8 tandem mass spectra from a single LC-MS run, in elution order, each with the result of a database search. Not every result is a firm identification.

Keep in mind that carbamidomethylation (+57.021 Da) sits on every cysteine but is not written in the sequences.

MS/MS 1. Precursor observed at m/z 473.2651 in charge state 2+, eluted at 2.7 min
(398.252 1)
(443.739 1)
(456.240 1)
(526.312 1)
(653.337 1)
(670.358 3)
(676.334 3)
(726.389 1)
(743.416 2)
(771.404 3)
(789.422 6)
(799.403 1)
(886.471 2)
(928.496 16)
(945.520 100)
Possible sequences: {"RLQQSGTR": "highly likely"}
Precursor error: +0.5 ppm
Share of listed intensity explained: 84%
Taxon: Mus musculus
What each peak is: 676.334 -> y6; 789.422 -> y7; 398.252 -> b3; 526.312 -> b4; 670.358 -> b6; 771.404 -> b7; 653.337 -> b6-NH3; 743.416 -> a7; 945.520 -> p

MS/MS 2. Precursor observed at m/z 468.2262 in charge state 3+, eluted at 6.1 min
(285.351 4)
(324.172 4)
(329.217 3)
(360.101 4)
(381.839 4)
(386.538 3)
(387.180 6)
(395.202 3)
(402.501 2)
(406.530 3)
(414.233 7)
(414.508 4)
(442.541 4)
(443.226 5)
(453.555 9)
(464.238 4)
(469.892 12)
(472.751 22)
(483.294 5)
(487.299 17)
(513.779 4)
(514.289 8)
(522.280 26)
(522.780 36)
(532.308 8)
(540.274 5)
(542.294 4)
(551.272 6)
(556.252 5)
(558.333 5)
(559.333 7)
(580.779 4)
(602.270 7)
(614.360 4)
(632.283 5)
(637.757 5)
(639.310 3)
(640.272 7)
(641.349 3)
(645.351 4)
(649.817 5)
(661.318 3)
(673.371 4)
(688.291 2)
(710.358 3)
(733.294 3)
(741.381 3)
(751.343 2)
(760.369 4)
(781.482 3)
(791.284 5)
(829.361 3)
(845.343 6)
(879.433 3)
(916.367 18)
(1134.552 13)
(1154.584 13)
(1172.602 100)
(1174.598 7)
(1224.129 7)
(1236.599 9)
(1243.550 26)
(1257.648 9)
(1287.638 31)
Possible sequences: {"DDEVDRDAPSRK": "almost certain"}
Precursor error: +5.9 ppm
Share of listed intensity explained: 45%
Taxon: Mus musculus
What each peak is: 487.299 -> y4; 558.333 -> y5; 673.371 -> y6; 472.751 -> y8²⁺; 522.280 -> y9²⁺; 1172.602 -> y10; 1287.638 -> y11; 360.101 -> b3; 845.343 -> b7; 916.367 -> b8; 464.238 -> y8-NH3²⁺; 513.779 -> y9-NH3²⁺; 1154.584 -> y10-H2O

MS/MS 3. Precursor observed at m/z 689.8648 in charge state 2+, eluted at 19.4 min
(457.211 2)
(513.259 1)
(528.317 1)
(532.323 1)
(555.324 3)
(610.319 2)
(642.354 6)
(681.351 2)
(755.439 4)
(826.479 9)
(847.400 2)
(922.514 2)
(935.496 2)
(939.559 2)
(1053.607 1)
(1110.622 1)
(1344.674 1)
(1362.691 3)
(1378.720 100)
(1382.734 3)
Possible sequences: {"NRADYLNPLFR": "about even"}
What each peak is: 532.323 -> y4; 922.514 -> y7; 457.211 -> b4; 847.400 -> b7; 681.351 -> p-NH3²⁺; 1378.720 -> p

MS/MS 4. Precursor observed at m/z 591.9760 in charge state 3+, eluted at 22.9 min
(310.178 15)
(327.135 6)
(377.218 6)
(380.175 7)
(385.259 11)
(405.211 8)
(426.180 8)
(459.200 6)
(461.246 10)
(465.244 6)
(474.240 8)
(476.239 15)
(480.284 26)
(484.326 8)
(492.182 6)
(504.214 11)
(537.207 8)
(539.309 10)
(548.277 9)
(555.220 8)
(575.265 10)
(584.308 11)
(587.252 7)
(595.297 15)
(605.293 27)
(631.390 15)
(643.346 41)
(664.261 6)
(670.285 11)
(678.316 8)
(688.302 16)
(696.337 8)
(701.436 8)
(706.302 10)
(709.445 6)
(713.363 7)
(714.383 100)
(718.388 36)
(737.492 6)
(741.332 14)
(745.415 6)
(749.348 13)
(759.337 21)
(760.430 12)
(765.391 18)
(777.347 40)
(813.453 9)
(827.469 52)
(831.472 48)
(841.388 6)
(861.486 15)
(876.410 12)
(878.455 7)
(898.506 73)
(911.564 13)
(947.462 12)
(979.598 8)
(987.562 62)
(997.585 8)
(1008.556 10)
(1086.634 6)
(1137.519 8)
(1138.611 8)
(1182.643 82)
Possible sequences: {"LM(+15.99)NETTAVALAYGIYK": "almost certain"}
Precursor error: +2.4 ppm
Share of listed intensity explained: 42%
What each peak is: 310.178 -> y2; 480.284 -> y4; 643.346 -> y5; 714.383 -> y6; 827.469 -> y7; 898.506 -> y8; 997.585 -> y9; 504.214 -> b4; 706.302 -> b6; 777.347 -> b7; 876.410 -> b8; 947.462 -> b9; 587.252 -> b5-H2O; 688.302 -> b6-H2O; 759.337 -> b7-H2O; 678.316 -> a6; 749.348 -> a7

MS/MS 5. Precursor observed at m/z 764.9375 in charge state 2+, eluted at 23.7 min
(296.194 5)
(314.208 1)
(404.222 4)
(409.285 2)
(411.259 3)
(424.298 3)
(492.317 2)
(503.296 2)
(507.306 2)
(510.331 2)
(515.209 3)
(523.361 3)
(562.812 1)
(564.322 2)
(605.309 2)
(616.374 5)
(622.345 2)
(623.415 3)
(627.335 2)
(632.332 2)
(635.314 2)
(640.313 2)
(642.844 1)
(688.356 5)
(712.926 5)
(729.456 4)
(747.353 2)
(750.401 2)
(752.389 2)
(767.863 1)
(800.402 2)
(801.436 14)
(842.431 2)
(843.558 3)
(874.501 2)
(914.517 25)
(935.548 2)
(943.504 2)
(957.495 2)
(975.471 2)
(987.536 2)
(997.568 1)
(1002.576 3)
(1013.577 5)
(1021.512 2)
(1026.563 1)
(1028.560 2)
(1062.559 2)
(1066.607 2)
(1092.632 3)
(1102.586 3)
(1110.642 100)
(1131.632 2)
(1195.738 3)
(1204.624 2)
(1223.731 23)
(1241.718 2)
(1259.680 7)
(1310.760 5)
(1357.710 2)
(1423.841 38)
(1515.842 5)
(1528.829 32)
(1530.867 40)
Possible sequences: {"LGVQECILLVTQR": "highly likely"}
Precursor error: +10.6 ppm
Share of listed intensity explained: 7%
Taxon: Mus musculus
What each peak is: 404.222 -> y3; 503.296 -> y4; 616.374 -> y5; 729.456 -> y6; 1002.576 -> y8; 1131.632 -> y9; 1259.680 -> y10; 800.402 -> b7; 1026.563 -> b9

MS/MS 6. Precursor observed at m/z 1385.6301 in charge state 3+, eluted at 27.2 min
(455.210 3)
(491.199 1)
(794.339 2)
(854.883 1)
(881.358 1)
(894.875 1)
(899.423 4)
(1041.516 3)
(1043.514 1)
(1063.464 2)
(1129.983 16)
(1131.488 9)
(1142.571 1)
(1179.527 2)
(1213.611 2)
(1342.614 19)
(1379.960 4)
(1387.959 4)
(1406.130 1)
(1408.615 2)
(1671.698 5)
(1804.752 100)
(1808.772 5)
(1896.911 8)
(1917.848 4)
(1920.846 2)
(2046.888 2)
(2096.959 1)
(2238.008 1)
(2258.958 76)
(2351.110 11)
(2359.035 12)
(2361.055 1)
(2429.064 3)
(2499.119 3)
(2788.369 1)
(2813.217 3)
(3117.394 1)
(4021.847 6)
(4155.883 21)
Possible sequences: {"LGLGIDEDEVTAEEPSAAVPDEIPPLEGDEDASRM(+15.99)EEVD": "highly likely"}
Precursor error: +3.7 ppm
Share of listed intensity explained: 77%
Taxon: Mus musculus
What each peak is: 491.199 -> y4; 794.339 -> y6; 881.358 -> y7; 1804.752 -> y16; 1917.848 -> y17; 2046.888 -> y18; 2258.958 -> y20; 1129.983 -> y20²⁺; 1179.527 -> y21²⁺; 2429.064 -> y22; 2813.217 -> y26; 1041.516 -> b10; 1142.571 -> b11; 1213.611 -> b12; 1342.614 -> b13; 1896.911 -> b19; 2238.008 -> b22; 2351.110 -> b23; 4021.847 -> b38; 1379.960 -> p-NH3³⁺

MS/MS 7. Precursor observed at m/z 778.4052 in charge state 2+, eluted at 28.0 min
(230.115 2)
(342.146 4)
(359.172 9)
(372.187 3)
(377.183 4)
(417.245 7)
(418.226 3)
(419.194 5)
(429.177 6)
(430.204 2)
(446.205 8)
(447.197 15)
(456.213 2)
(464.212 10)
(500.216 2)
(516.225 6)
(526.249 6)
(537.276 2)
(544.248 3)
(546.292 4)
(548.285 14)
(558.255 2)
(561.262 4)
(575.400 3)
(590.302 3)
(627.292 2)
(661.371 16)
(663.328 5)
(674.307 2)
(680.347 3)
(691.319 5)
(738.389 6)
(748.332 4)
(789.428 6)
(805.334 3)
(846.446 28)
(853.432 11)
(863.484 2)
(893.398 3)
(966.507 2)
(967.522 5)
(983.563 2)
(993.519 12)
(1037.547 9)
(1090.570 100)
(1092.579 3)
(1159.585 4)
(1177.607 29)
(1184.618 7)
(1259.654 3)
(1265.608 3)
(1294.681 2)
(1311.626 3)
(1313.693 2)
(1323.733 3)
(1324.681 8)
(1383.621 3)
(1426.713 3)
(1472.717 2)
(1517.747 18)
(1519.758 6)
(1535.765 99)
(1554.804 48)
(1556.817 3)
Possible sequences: {"GSVQFALDYVESLK": "highly likely"}
Precursor error: +1.8 ppm
Share of listed intensity explained: 7%
Taxon: Mus musculus
What each peak is: 738.389 -> y6; 853.432 -> y7; 966.507 -> y8; 1037.547 -> y9; 1184.618 -> y10; 372.187 -> b4; 590.302 -> b6; 1294.681 -> y11-H2O
Apparently also in the isolation window: QTFSPFGQIMEIR/2 at m/z 777.39, with 230.115 -> b2; 377.183 -> b3; 417.245 -> y3; 464.212 -> b4; 548.285 -> y4; 561.262 -> b5; 661.371 -> y5; 789.428 -> y6; 846.446 -> y7; 993.519 -> y8; 1090.570 -> y9; 1177.607 -> y10

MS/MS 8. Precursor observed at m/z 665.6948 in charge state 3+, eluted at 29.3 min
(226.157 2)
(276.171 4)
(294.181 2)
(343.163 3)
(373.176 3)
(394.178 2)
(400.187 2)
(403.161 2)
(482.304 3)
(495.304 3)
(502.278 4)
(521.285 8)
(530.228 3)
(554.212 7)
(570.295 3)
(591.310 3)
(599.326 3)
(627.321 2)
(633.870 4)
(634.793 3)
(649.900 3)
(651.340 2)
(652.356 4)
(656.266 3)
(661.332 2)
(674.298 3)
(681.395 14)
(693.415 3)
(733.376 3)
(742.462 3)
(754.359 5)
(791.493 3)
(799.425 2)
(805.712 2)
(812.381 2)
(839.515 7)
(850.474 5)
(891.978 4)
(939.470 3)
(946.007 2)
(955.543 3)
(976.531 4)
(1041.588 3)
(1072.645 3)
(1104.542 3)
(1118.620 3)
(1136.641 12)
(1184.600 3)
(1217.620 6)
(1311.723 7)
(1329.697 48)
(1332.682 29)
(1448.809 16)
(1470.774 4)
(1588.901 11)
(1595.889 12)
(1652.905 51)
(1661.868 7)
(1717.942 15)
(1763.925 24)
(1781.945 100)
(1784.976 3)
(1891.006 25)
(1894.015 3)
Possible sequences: {"NVEGFSPKPM(+15.99)TLLASLFK": "highly likely"}
Precursor error: +3.9 ppm
Share of listed intensity explained: 53%
Taxon: Mus musculus
What each peak is: 294.181 -> y2; 791.493 -> y7; 1136.641 -> y10; 681.395 -> y12²⁺; 1448.809 -> y13; 1595.889 -> y14; 1652.905 -> y15; 1781.945 -> y16; 343.163 -> b3; 400.187 -> b4; 276.171 -> y2-H2O; 1072.645 -> y10-CH4SO; 1118.620 -> y10-H2O; 1588.901 -> y15-CH4SO; 1717.942 -> y16-CH4SO; 1763.925 -> y16-H2O; 530.228 -> b5-NH3; 939.470 -> b9-NH3; 226.157 -> internal PK

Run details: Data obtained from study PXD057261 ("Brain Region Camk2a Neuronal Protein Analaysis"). The specimen is from Mus musculus. Brain tissue sonicated in urea/SDS lysis buffer, lipid and nucleic acid removal, pre-clearing, enrichment of azide-labelled proteins on DBCO agarose beads, digestion, desalting; nanoElute C18 25 cm, 32 min gradient, timsTOF Pro DDA-PASEF. Experimental condition: extract: BONCAT-labelled protein enrichment (DBCO beads). Proteins were proteolysed with trypsin. Analysis was carried out on timsTOF Pro.